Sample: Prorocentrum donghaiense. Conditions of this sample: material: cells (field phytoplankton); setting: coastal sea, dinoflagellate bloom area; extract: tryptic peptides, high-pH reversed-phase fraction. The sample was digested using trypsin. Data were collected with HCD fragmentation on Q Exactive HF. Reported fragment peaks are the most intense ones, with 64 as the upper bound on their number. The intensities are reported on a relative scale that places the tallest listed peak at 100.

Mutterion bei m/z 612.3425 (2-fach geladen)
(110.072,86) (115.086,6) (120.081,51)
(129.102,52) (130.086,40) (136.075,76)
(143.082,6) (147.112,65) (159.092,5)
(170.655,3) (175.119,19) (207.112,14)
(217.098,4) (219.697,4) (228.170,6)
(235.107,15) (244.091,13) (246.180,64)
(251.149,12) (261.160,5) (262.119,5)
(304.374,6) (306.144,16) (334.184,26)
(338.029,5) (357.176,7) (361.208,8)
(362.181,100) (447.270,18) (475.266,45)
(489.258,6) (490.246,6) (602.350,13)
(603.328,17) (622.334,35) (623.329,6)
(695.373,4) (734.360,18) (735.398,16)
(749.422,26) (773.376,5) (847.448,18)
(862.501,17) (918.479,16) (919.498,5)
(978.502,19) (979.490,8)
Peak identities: [(147.112, "y1 +K"), (246.180, "y2 +V"), (361.208, "y3 +D"), (602.350, "y5 +LQ"), (749.422, "y6 +F"), (862.501, "y7 +L"), (362.181, "b3 +(pyro)-QLH"), (475.266, "b4 +L"), (622.334, "b5 +F"), (978.502, "b8 +LQD"), (129.102, "y1-H2O"), (130.086, "y1-NH3"), (228.170, "y2-H2O"), (207.112, "b2-H2O"), (334.184, "a3"), (447.270, "a4"), (244.091, "int QD"), (251.149, "int LH"), (261.160, "int LF"), (357.176, "int LQD"), (110.072, "imm H"), (120.081, "imm F")]
Proposed sequence: (pyro)-QLHLFLQDVK
ID confidence: 99%
PTMs: cyclisation to pyroglutamate on the N-terminus; Elemental formula: C58H90N14O15; Explained intensity: 71%; Cleavages seen: 6 of 9; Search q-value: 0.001; Residues the ladder does not order: Q1-H3, L6-Q7